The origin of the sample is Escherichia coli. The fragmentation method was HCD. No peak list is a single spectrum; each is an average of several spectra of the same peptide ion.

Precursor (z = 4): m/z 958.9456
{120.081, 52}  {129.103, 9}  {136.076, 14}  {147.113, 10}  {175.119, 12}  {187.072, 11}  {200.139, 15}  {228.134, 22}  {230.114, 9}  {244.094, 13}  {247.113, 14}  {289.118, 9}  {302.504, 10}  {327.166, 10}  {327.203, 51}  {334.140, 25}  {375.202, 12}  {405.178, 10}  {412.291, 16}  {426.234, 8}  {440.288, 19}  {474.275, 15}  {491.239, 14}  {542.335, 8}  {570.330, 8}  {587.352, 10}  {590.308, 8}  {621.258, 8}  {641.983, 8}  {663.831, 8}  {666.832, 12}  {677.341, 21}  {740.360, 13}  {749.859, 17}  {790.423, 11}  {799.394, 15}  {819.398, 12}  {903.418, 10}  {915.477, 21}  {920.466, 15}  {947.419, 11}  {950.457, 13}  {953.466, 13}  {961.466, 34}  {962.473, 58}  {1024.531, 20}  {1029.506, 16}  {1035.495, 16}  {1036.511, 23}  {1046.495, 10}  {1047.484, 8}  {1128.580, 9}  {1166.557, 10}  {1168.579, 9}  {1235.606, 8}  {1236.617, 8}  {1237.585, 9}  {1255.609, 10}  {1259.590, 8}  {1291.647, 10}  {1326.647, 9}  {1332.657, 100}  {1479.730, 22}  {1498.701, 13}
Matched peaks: y1 = 175.12, y4 = 491.24, y5 = 590.31, y6 = 677.34, y7 = 790.42, y9 = 1024.53, b2 = 187.07, b3 = 334.14, b4 = 405.18, b9 = 947.42, imm(F) = 120.08
Interpretation: DAFAQGEDIVLSEEN[Deamidated]EFPTQVGDASGTPHLSVGC[Carbamidomethyl]VR, probability 0.90
Modifications: deamidation on N15 and carbamidomethylation on C34
Chemical formula: C163H250N44O61S
Stretches of unproven order: D1-A2, Q5-I9, V10-T27, P28-H29, G33-V35